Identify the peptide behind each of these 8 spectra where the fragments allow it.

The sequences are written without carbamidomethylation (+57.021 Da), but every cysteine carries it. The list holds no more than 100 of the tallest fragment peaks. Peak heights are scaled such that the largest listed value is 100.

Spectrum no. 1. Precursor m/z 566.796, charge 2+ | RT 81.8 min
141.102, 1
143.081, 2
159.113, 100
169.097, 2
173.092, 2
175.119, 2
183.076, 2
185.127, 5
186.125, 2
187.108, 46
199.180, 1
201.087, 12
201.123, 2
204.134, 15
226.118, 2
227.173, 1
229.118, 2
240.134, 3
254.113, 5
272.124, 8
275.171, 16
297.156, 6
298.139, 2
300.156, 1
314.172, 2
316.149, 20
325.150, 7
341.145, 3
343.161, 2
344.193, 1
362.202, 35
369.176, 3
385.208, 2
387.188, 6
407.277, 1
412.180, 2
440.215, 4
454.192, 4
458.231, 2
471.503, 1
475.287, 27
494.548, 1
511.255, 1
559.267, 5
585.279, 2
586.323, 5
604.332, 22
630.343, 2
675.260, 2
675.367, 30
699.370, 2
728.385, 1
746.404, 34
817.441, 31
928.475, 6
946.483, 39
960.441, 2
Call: [Acetyl]-GSEAAAELSKK
How sure: 60%
Close rivals: none close
What each peak is: none made

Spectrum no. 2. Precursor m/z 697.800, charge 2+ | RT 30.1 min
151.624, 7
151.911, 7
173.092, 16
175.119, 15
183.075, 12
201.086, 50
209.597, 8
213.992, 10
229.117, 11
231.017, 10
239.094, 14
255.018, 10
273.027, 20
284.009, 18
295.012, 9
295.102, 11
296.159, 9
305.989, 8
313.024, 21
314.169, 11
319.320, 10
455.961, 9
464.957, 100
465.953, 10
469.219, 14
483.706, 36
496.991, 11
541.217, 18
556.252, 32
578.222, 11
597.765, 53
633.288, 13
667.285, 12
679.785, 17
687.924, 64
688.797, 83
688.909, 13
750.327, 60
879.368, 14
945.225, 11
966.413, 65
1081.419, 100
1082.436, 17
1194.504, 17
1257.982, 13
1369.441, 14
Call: EAIDSEGHSYMR
How sure: 99%
Close rivals: none close
Monoisotopic mass: 1393.5932 Da; Order not fixed by the main ion series: G7-H8, Y10-M11
What each peak is: a(2) at 173.092; y(1) at 175.119; b(2)-H2O at 183.075; b(2) at 201.086; internal-ID at 229.117; b(3)-H2O at 296.159; b(3) at 314.169; y(3) at 469.219; y(8)++ at 483.706; y(9)++ at 541.217; y(4) at 556.252; y(10)++ at 597.765; y(11)++ at 633.288; parent-H2O++ at 688.797; y(6) at 750.327; y(7) at 879.368; y(8) at 966.413; y(9) at 1081.419; y(10) at 1194.504

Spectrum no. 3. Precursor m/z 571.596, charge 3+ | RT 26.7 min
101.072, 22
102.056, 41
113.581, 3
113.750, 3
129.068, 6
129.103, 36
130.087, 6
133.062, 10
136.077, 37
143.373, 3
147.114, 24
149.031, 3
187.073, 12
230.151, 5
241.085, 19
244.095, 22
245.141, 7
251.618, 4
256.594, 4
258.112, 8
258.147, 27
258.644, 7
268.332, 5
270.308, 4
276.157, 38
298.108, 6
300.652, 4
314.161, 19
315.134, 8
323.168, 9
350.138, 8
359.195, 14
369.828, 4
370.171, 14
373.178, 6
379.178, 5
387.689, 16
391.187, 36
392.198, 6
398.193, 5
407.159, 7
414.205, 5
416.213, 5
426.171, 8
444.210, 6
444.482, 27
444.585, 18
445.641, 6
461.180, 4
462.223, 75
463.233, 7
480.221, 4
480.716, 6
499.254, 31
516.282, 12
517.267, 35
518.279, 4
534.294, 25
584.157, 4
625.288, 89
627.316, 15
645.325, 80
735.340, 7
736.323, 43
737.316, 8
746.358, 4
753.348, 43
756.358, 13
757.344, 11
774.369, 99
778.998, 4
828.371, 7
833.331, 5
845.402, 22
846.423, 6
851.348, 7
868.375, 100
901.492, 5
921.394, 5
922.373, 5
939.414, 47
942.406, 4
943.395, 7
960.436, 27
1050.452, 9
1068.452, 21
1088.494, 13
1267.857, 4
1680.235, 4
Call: KTEGTQEADQYADEK
How sure: 99%
Close rivals: none close
Monoisotopic mass: 1711.7537 Da; Order not fixed by the main ion series: K1-T2
What each peak is: imm(Q) at 101.072; imm(E) at 102.056; y(1)-H2O at 129.103; y(1)-NH3 at 130.087; imm(Y) at 136.077; y(1) at 147.114; internal-EG at 187.073; b(2) at 230.151; internal-DQ at 244.095; internal-QE at 258.112; y(2)-H2O at 258.147; y(2) at 276.157; b(6)-H2O++ at 314.161; internal-ADQ at 315.134; b(6)++ at 323.168; internal-YAD at 350.138; b(3) at 359.195; y(3)-H2O at 373.178; b(7)-NH3++ at 379.178; b(7)++ at 387.689; y(3) at 391.187; internal-DQY at 407.159; b(8)-H2O++ at 414.205; b(4) at 416.213; y(4)-H2O at 444.210; y(4) at 462.223; b(9)++ at 480.716; b(5)-H2O at 499.254; b(5) at 517.267; y(5) at 625.288; b(6)-H2O at 627.316; b(6) at 645.325; y(6)-H2O at 735.340; y(6)-NH3 at 736.323; y(6) at 753.348; b(7)-H2O at 756.358; b(7)-NH3 at 757.344; b(7) at 774.369; b(8) at 845.402; y(7)-NH3 at 851.348; y(7) at 868.375; y(8)-H2O at 921.394; y(8) at 939.414; b(9) at 960.436; y(9)-H2O at 1050.452; y(9) at 1068.452; b(10) at 1088.494

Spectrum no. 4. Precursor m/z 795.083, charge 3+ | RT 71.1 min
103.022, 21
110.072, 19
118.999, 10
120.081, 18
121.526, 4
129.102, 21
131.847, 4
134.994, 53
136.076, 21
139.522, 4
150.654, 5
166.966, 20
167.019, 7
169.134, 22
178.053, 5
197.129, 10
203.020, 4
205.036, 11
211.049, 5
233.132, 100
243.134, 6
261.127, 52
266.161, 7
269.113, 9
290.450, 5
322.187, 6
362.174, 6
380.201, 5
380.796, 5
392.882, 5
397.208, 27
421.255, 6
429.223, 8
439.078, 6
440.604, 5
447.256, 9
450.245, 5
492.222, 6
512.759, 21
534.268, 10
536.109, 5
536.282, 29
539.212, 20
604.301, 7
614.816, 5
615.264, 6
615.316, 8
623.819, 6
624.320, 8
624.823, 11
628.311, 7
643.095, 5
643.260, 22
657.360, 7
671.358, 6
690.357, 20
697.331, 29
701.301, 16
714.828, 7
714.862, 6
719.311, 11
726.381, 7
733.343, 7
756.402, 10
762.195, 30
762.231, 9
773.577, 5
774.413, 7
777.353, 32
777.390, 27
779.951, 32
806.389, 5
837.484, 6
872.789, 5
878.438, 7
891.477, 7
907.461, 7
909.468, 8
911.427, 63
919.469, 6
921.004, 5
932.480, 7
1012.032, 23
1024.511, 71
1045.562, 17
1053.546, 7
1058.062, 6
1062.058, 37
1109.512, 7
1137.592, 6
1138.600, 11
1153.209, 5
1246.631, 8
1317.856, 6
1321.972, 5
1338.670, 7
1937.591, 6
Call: M[Oxidation]LTELEKALNSIIDVYHKYS
How sure: 99%
Close rivals: none close
Monoisotopic mass: 2382.2141 Da; Order not fixed by the main ion series: M1-L2, E4-L5, K7-A8, N10-S11, D14-V15, Y19-S20
What each peak is: imm(H) at 110.072; imm(Y) at 136.076; b(2)-CH4SO at 197.129; a(2) at 233.132; internal-EL at 243.134; b(2) at 261.127; internal-HK at 266.161; y(2) at 269.113; b(3) at 362.174; y(3) at 397.208; internal-YHK at 429.223; y(8)++ at 512.759; y(4) at 534.268; b(5) at 604.301; b(11)-H2O++ at 614.816; b(11)-H2O++ iso1 at 615.316; b(11)++ at 623.819; b(11)++ iso1 at 624.320; b(11)++ iso2 at 624.823; b(12)-H2O++ at 671.358; y(5) at 697.331; y(12)++ at 726.381; b(6) at 733.343; y(7) at 911.427; b(8) at 932.480; y(8) at 1024.511; b(9) at 1045.562; y(18)-NH3++ at 1053.546; b(18)++ at 1058.062; y(18)++ at 1062.058; y(9) at 1137.592; b(11) at 1246.631; y(11) at 1338.670

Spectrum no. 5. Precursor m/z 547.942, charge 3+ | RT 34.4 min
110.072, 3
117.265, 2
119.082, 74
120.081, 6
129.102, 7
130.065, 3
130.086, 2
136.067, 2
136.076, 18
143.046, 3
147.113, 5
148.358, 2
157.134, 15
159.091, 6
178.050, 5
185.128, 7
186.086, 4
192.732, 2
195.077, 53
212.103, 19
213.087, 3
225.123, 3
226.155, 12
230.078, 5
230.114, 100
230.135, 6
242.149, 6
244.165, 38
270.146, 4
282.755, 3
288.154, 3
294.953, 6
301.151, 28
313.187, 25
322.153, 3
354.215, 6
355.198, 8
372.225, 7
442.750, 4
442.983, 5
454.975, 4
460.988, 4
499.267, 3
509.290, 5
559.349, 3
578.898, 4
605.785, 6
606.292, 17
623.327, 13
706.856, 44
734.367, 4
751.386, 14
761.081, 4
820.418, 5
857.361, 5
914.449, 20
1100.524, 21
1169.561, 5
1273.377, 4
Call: TQAIQWYQNHQPK
How sure: 99%
Close rivals: none close
Monoisotopic mass: 1640.8059 Da; Order not fixed by the main ion series: T1-Q2, I4-Q5, N9-H10
What each peak is: imm(H) at 110.072; y(1)-H2O at 129.102; y(1)-NH3 at 130.086; imm(Y) at 136.076; y(1) at 147.113; internal-AI-CO at 157.134; imm(W) at 159.091; internal-AI at 185.128; b(2)-H2O at 212.103; b(2)-NH3 at 213.087; y(2)-H2O at 226.155; b(2) at 230.114; internal-IQ at 242.149; y(2) at 244.165; b(3) at 301.151; internal-QAI at 313.187; y(3)-H2O at 354.215; y(3)-NH3 at 355.198; y(3) at 372.225; internal-AIQW at 499.267; y(5) at 623.327; y(11)++ at 706.856; y(6) at 751.386; y(7) at 914.449; y(8) at 1100.524

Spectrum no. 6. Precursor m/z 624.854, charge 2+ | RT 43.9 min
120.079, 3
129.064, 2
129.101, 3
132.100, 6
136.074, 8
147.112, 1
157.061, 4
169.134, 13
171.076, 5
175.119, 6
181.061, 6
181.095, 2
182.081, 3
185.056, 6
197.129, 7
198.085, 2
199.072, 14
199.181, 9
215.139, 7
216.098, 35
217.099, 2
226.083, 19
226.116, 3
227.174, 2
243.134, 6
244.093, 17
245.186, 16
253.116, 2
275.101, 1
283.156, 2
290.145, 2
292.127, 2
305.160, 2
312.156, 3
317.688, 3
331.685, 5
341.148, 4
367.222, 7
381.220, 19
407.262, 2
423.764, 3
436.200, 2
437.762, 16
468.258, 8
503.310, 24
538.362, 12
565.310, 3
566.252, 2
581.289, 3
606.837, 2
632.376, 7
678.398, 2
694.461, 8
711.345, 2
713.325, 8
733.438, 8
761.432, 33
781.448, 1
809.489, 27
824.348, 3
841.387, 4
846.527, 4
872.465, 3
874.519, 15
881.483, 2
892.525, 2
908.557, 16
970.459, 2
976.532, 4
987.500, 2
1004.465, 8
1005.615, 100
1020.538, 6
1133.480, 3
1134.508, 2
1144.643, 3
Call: NEPVDRPPVLL
How sure: 99%
Close rivals: none close
Monoisotopic mass: 1247.6874 Da; Order not fixed by the main ion series: N1-E2, P7-V9
What each peak is: y(1) at 132.100; internal-PV-CO at 169.134; internal-PV at 197.129; a(2) at 216.098; b(2)-H2O at 226.083; y(2)-H2O at 227.174; b(2) at 244.093; y(2) at 245.186; internal-PVD at 312.156; b(3) at 341.148; internal-PVDR at 468.258; y(9)++ at 503.310; y(5) at 538.362; internal-PVDRP at 565.310; y(6) at 694.461; b(6) at 711.345; y(7) at 809.489; y(8) at 908.557; b(9)-NH3 at 987.500; y(9) at 1005.615

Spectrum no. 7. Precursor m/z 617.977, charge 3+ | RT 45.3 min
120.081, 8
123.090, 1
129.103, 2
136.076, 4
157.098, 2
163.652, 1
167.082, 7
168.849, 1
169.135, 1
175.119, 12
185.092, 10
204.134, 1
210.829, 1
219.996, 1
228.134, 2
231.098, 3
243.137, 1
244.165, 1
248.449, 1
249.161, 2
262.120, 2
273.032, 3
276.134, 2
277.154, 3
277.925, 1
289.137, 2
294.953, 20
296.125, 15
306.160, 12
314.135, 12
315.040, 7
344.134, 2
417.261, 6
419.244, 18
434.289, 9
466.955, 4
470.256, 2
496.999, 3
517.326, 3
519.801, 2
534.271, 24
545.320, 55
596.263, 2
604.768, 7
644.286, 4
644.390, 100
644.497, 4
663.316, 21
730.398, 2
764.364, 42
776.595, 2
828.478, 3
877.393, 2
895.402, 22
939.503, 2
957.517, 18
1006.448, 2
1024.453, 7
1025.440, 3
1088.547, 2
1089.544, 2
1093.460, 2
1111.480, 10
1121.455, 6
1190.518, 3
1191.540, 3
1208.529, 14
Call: RIFQVPSEMTEDIMR
How sure: 99%
Close rivals: none close
Monoisotopic mass: 1850.9019 Da; Order not fixed by the main ion series: R1-F3
What each peak is: imm(F) at 120.081; internal-PS-CO at 157.098; internal-PS-H2O at 167.082; y(1) at 175.119; internal-PS at 185.092; internal-QV at 228.134; internal-TE at 231.098; internal-FQ at 276.134; y(2)-NH3 at 289.137; internal-PSE-H2O at 296.125; y(2) at 306.160; internal-PSE at 314.135; b(3) at 417.261; y(3) at 419.244; b(8)-H2O++ at 470.256; a(4) at 517.326; y(4) at 534.271; b(4) at 545.320; y(10)++ at 604.768; b(5) at 644.390; y(5) at 663.316; y(6) at 764.364; b(7) at 828.478; y(7)-H2O at 877.393; y(7) at 895.402; b(8)-H2O at 939.503; b(8) at 957.517; y(8) at 1024.453; b(9) at 1088.547; b(9) iso1 at 1089.544; y(9)-H2O at 1093.460; y(9) at 1111.480; y(10)-H2O at 1190.518; y(10) at 1208.529

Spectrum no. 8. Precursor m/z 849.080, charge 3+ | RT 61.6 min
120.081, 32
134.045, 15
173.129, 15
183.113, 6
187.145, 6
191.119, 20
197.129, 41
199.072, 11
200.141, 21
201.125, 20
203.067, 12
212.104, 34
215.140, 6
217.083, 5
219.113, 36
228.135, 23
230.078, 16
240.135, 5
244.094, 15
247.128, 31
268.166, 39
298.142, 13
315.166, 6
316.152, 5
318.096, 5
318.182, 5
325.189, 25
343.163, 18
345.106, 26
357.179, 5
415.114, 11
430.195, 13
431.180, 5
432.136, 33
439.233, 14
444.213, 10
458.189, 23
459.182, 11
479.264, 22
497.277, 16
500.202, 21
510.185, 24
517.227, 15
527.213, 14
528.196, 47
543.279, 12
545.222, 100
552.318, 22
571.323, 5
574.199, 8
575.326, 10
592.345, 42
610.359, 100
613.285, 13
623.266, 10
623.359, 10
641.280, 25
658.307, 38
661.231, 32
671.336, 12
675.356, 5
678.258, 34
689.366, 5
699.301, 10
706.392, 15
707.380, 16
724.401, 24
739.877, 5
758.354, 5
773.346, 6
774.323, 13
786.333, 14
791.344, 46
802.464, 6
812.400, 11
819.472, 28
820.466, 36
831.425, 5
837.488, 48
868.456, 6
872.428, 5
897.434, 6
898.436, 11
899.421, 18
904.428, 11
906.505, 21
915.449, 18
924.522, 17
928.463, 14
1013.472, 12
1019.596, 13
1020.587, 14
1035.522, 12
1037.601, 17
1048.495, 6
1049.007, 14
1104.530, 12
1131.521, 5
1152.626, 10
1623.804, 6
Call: LTAPNINLSLDQ[Deamidated]SEGSILSDDNLD
How sure: 85%
Close rivals: LTAPNINLSLDQSEGSILSDDNLD selected as M+1 15%
The 1 Da shift has two readings: isotope or deamidation.
Monoisotopic mass: 2544.2079 Da; Order not fixed by the main ion series: L1-T2, A3-N5, Q12-E14, G15-S16, S19-N22
What each peak is (best match): y(1) at 134.045; internal-LS-CO at 173.129; internal-LS-H2O at 183.113; a(2) at 187.145; b(2)-H2O at 197.129; internal-Q[Deamidated]S-H2O at 199.072; internal-NI-CO at 200.141; internal-LS at 201.125; internal-SD at 203.067; internal-PN at 212.104; b(2) at 215.140; internal-Q[Deamidated]S at 217.083; internal-NI at 228.135; internal-DN at 230.078; y(2) at 247.128; b(3)-H2O at 268.166; internal-SLD-H2O at 298.142; internal-NLS at 315.166; internal-SLD at 316.152; internal-SDD at 318.096; internal-PNI at 325.189; y(3)-H2O at 343.163; internal-DDN at 345.106; internal-LSDD at 431.180; internal-SDDN at 432.136; internal-PNIN at 439.233; y(4)-H2O at 458.189; b(5)-H2O at 479.264; b(5) at 497.277; internal-PNINL at 552.318; y(5)-NH3 at 574.199; b(6)-H2O at 592.345; b(6) at 610.359; y(6)-NH3 at 661.231; y(6) at 678.258; b(7)-H2O at 706.392; b(7)-NH3 at 707.380; b(7) at 724.401; y(7)-H2O at 773.346; y(7)-NH3 at 774.323; y(7) at 791.344; b(8)-H2O at 819.472; b(8)-NH3 at 820.466; b(8) at 837.488; y(8) at 904.428; b(9)-H2O at 906.505; b(9) at 924.522; b(10)-H2O at 1019.596; b(10)-NH3 at 1020.587; b(10) at 1037.601; y(10) at 1048.495; b(11) at 1152.626; b(16)-H2O at 1623.804

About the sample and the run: Species of origin: Homo sapiens. Peptides were fragmented with HCD.